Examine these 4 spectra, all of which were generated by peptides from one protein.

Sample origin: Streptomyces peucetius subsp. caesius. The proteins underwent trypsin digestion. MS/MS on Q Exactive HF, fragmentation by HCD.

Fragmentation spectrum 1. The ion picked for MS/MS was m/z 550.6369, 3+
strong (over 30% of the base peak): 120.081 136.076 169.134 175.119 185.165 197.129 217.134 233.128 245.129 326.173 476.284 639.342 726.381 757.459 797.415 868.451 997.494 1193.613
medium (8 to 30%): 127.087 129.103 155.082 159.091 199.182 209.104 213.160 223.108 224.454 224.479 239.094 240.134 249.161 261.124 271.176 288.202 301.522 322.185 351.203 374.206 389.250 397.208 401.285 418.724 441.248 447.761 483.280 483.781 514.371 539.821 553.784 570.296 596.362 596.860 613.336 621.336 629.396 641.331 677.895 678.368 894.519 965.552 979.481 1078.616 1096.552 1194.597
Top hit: IVPFPVEAASYSTLR, confident
Peak annotations:
| m/z | ion |
|---|---|
| 175.119 | y1 |
| 288.202 | y2 |
| 389.250 | y3 |
| 476.284 | y4 |
| 639.342 | y5 |
| 726.381 | y6 |
| 797.415 | y7 |
| 868.451 | y8 |
| 997.494 | y9 |
| 1096.552 | y10 |
| 1193.613 | y11 |
| 213.160 | b2 |
| 271.176 | y2-NH3 |
| 621.336 | y5-H2O |
| 979.481 | y9-H2O |
| 185.165 | a2 |
| 169.134 | VP-CO internal |
| 197.129 | VP internal |
| 217.134 | PF-CO internal |
| 245.129 | PF internal |
| 326.173 | PVE internal |
| 397.208 | PVEA internal |
| 441.248 | VPFP internal |
| 570.296 | PFPVE internal |
| 641.331 | PFPVEA internal |
| 120.081 | Imm-F |
| 136.076 | Imm-Y |
Further peaks fit a co-eluting peptide: QKVDFAGPYLLAHQDLLIR (4+, m/z 550.06): y3 401.285, y4 514.371, y5 629.396, y6 757.459, y7 894.519, y8 965.552

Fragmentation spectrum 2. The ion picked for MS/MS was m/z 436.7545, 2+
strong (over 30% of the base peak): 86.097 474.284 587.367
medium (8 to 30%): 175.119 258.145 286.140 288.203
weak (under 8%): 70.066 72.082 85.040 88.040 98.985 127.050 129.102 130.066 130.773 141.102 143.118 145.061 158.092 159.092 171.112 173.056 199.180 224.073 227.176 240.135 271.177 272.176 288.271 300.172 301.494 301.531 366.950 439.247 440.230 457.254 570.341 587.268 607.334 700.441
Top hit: DGLLWLR, confident
Peak annotations:
| m/z | ion |
|---|---|
| 175.119 | y1 |
| 288.203 | y2 |
| 474.284 | y3 |
| 587.367 | y4 |
| 173.056 | b2 |
| 286.140 | b3 |
| 158.092 | y1-NH3 |
| 271.177 | y2-NH3 |
| 457.254 | y3-NH3 |
| 570.341 | y4-NH3 |
| 88.040 | a1 |
| 145.061 | a2 |
| 258.145 | a3 |
| 143.118 | GL-CO internal |
| 171.112 | GL internal |
| 199.180 | LL-CO internal |
| 227.176 | LL internal |
| 272.176 | LW-CO internal |
| 300.172 | LW internal |
| 86.097 | Imm-L/I |
| 159.092 | Imm-W |

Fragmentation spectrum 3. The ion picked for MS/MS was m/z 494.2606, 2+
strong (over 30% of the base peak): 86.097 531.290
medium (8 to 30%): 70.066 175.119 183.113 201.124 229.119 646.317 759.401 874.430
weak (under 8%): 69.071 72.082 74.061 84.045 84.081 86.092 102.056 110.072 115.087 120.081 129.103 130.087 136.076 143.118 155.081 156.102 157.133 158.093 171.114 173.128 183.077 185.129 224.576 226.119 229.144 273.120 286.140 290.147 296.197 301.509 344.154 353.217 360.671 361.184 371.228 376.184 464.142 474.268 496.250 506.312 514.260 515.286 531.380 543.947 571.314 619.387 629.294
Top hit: IDLDGLADR, confident
Peak annotations:
| m/z | ion |
|---|---|
| 175.119 | y1 |
| 290.147 | y2 |
| 361.184 | y3 |
| 474.268 | y4 |
| 531.290 | y5 |
| 646.317 | y6 |
| 759.401 | y7 |
| 874.430 | y8 |
| 229.119 | b2 |
| 158.093 | y1-NH3 |
| 273.120 | y2-NH3 |
| 344.154 | y3-NH3 |
| 629.294 | y6-NH3 |
| 201.124 | a2 |
| 143.118 | GL-CO internal |
| 157.133 | LA-CO internal |
| 171.114 | GL internal |
| 185.129 | LA internal |
| 286.140 | LDG internal |
| 86.097 | Imm-L/I |

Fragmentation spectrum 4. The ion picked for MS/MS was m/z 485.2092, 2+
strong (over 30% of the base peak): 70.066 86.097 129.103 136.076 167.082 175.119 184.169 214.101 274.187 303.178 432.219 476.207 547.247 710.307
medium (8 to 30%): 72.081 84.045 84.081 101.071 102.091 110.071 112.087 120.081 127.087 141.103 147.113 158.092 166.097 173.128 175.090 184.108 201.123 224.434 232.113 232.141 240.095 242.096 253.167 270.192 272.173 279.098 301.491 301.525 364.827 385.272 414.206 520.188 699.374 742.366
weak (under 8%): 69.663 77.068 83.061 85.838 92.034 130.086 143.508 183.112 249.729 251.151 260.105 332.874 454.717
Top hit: QMYDEAGR, confident
Peak annotations:
| m/z | ion |
|---|---|
| 175.119 | y1 |
| 232.141 | y2 |
| 303.178 | y3 |
| 432.219 | y4 |
| 547.247 | y5 |
| 710.307 | y6 |
| 260.105 | b2 |
| 158.092 | y1-NH3 |
| 414.206 | y4-H2O |
| 242.096 | b2-H2O |
| 520.188 | b4-H2O |
| 101.071 | a1 |
| 232.113 | a2 |
| 476.207 | precursor-H2O++ |
| 84.045 | Imm-E-H2O |
| 112.087 | Imm-R-NH3 |
| 136.076 | Imm-Y |

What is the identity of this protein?
Tricorn protease homolog (OGH68_11550, A0ABY6I7V6).

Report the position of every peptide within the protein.
IDLDGLADR (547-555), IVPFPVEAASYSTLR (556-570), DGLLWLR (574-580), QMYDEAGR (681-688).

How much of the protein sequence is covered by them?
39 out of 1067 residues (4%).